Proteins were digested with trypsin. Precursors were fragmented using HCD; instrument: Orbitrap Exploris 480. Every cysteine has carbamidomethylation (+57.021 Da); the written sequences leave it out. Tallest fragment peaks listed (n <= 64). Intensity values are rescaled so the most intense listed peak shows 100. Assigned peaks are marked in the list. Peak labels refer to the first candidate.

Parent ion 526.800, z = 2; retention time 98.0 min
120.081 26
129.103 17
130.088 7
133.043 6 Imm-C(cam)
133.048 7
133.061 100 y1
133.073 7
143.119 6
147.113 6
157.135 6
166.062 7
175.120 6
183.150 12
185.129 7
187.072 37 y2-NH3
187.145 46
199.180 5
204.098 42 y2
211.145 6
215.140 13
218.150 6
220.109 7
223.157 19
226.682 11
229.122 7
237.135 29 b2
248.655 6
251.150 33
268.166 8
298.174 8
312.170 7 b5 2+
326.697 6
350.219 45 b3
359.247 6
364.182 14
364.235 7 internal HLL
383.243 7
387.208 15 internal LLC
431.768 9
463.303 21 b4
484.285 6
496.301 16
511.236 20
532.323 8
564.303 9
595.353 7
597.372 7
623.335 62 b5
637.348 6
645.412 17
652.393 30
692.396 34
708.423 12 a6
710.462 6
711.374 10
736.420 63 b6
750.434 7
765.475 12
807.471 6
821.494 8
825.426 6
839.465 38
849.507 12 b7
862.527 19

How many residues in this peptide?
It contains 9 residues.

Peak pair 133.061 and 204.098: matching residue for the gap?
Delta = 71.037; match: alanine (A) (residue mass 71.037).

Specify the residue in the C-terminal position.
N (asparagine).

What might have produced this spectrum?
1. VHLLCLLAN (99%)

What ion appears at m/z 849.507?
The ion b7 gives the peak at m/z 849.507; it corresponds to the first 7 residues (VHLLCLL), charge 1+.